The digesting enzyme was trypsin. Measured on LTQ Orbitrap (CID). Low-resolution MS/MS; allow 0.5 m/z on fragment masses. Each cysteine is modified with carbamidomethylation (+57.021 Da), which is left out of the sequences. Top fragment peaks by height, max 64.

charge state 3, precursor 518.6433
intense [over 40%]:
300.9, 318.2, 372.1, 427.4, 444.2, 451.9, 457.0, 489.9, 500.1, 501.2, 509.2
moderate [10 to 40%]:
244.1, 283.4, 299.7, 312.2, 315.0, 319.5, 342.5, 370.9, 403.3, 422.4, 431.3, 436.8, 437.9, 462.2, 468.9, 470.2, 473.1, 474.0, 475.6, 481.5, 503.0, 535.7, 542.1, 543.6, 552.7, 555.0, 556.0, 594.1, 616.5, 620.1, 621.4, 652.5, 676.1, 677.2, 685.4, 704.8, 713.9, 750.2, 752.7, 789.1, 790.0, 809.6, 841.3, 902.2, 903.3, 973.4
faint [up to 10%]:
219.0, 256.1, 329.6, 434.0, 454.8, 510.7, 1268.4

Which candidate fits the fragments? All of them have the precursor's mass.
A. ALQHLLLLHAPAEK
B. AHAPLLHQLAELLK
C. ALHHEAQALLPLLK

(A)
The matched b and y ions number 11 for A, 3 for B and 4 for C.

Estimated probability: 98%
Assigned peaks: 256.1 [y7+++]; 370.9 [b10+++]; 427.4 [b12+++ or y4-NH3]; 444.2 [y4]; 451.9 [b8++]; 552.7 [y10++]; 556.0 [b10++]; 621.4 [y11++]; 652.5 [y6]; 685.4 [y12++]; 704.8 [b13++]